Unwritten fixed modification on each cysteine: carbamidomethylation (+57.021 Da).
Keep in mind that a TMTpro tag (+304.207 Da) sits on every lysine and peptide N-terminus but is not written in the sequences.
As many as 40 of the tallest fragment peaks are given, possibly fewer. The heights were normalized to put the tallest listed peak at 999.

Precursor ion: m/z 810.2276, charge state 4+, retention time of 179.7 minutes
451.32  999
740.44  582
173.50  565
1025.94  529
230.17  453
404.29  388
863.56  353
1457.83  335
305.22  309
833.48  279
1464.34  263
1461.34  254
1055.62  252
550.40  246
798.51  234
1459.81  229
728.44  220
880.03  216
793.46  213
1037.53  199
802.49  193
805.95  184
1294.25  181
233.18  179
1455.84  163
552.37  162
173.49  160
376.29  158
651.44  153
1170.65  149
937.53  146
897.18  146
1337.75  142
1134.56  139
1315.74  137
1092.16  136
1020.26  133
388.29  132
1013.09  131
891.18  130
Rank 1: VSGLGDKVDVGKDQEFTVK
How sure: 0.99
Precursor error: +1.6 ppm
Intensity explained: 50%
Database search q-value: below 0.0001
From protein: Filamin-A (Flna, Q8BTM8)
Measured neutral mass: 3236.881 Da
Residues whose order the peaks leave open: S2-D6, K7-V8, V10-K12, Q14-E15
Fragment ions:
451.32  999 [y1]
740.44  582 [b9²⁺]
173.50  565 [?]
1025.94  529 [?]
230.17  453 [?]
404.29  388 [b1]
863.56  353 [?]
1457.83  335 [?]
305.22  309 [intact tag]
833.48  279 [b6]
1464.34  263 [?]
1461.34  254 [?]
1055.62  252 [y6]
550.40  246 [y2]
798.51  234 [y4]
1459.81  229 [?]
728.44  220 [b13³⁺]
880.03  216 [y10²⁺]
793.46  213 [y8-NH3²⁺]
1037.53  199 [?]
802.49  193 [y13³⁺]
805.95  184 [?]
1294.25  181 [b16²⁺]
233.18  179 [?]
1455.84  163 [?]
552.37  162 [?]
173.49  160 [?]
376.29  158 [a1]
651.44  153 [y3]
1170.65  149 [y7]
937.53  146 [y11²⁺]
897.18  146 [?]
1337.75  142 [?]
1134.56  139 [?]
1315.74  137 [?]
1092.16  136 [b13²⁺]
1020.26  133 [?]
388.29  132 [?]
1013.09  131 [?]
891.18  130 [?]

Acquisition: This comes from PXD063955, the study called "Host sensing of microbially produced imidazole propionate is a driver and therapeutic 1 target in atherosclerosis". Material from Mus musculus was analysed. Proteolysis: trypsin. Acquisition details: instrument Orbitrap Fusion, fragmentation HCD.